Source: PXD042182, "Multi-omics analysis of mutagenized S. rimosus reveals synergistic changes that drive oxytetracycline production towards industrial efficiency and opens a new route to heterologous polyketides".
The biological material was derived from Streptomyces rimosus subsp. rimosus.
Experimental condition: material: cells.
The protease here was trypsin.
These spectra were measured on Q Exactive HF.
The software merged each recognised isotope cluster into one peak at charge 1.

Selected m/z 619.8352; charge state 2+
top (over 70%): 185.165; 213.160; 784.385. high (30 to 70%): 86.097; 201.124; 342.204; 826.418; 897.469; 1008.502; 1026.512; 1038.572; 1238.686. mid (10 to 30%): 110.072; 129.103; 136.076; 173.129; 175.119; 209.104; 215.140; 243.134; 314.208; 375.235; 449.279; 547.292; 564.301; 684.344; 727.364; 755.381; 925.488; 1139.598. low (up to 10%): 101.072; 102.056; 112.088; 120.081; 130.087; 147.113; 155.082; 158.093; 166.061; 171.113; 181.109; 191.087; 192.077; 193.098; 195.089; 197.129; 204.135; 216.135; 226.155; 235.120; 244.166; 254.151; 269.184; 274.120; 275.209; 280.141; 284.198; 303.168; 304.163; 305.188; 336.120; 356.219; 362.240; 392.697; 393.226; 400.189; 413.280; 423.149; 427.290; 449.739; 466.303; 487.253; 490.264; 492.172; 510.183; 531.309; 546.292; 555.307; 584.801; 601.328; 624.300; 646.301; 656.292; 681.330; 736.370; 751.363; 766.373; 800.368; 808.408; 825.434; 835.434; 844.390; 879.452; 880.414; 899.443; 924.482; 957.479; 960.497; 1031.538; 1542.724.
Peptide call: VLEIGYDSSKK - high, 99%
Modifications: none
Elemental formula: C55H91N13O19
Theoretical neutral mass: 1237.6554 Da
Precursor error: +0.3 ppm
Share of listed intensity explained: 58%
Bond coverage: 9 of 10
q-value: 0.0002
Protein: S-adenosylmethionine synthase (metK, A0ABY3ZBU8)
Organism: Streptomyces rimosus
Measured neutral mass: 1237.656 Da
Fragment annotation: immonium L/I at 86.097, immonium E at 102.056, y(1)-H2O at 129.103, y(1)-NH3 at 130.087, immonium Y at 136.076, y(1) at 147.113, int. IG at 171.113, a(2) at 185.165, b(2) at 213.160, int. LE-CO at 215.140, int. SK at 216.135, int. LE at 243.134, y(2) at 275.209, int. SSK at 303.168, a(3) at 314.208, int. GYD at 336.120, b(3) at 342.204, int. LEI at 356.219, y(3) at 362.240, y(7) 2+ at 392.697, int. GYDS at 423.149, y(5)-H2O at 546.292, y(5) at 564.301, y(6) at 727.364, y(7)-H2O at 766.373, y(7) at 784.385, y(8)-H2O at 879.452, y(8) at 897.469, y(9)-H2O at 1008.502, y(9) at 1026.512, y(10) at 1139.598